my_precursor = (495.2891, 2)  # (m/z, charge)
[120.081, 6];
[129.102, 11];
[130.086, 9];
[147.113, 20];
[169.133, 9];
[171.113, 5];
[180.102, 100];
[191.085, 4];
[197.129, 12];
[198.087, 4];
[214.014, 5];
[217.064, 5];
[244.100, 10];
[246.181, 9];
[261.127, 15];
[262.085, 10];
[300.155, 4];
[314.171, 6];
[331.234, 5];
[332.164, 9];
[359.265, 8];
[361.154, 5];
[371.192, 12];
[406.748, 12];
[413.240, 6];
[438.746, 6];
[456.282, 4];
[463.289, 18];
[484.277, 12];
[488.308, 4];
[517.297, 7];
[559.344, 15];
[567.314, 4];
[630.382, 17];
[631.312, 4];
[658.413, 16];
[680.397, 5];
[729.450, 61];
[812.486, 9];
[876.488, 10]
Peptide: LM(ox)AVAELVK
ID confidence: confident, 99%
Lower-ranked matches: -
Modified residues: oxidation on M2
Molecular formula: C44H80N10O13S
Calculated monoisotopic mass: 988.5627 Da
Explained intensity: 58%
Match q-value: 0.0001
Protein: CWF19-like protein 1 (Cwf19l1, Q8CI33)
Residues: 248-256
Protein's organism: Mus musculus
Stretches of unproven order: none
Peak identities:
[120.081, 6] unassigned;
[129.102, 11] y1-H2O;
[130.086, 9] y1-NH3;
[147.113, 20] y1;
[169.133, 9] unassigned;
[171.113, 5] unassigned;
[180.102, 100] unassigned;
[191.085, 4] unassigned;
[197.129, 12] b2-CH4SO;
[198.087, 4] unassigned;
[214.014, 5] unassigned;
[217.064, 5] unassigned;
[244.100, 10] unassigned;
[246.181, 9] y2;
[261.127, 15] b2;
[262.085, 10] unassigned;
[300.155, 4] internal VAE;
[314.171, 6] internal AEL;
[331.234, 5] unassigned;
[332.164, 9] b3;
[359.265, 8] y3;
[361.154, 5] unassigned;
[371.192, 12] internal AVAE;
[406.748, 12] y8-CH4SO 2+;
[413.240, 6] internal VAEL;
[438.746, 6] y8 2+;
[456.282, 4] unassigned;
[463.289, 18] p-CH4SO 2+;
[484.277, 12] unassigned;
[488.308, 4] y4;
[517.297, 7] unassigned;
[559.344, 15] y5;
[567.314, 4] b6-CH4SO;
[630.382, 17] unassigned;
[631.312, 4] b6;
[658.413, 16] y6;
[680.397, 5] b7-CH4SO;
[729.450, 61] y7;
[812.486, 9] y8-CH4SO;
[876.488, 10] y8
Probable second peptide in the scan: M(ox)NVLADALK/2 at m/z 495.77, with 262.09: b2 | 331.23: y3 | 361.15: b3 | 517.30: y5 | 630.38: y6

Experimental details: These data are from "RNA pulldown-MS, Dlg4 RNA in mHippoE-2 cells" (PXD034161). Organism(s): Mus musculus. Sample conditions: strain: mHippoE-2; material: hippocampal cell line lysate; extract: RNA pulldown, streptavidin-agarose, biotin elution. Digestion of the proteins employed trypsin. MS instrument: Q Exactive HF.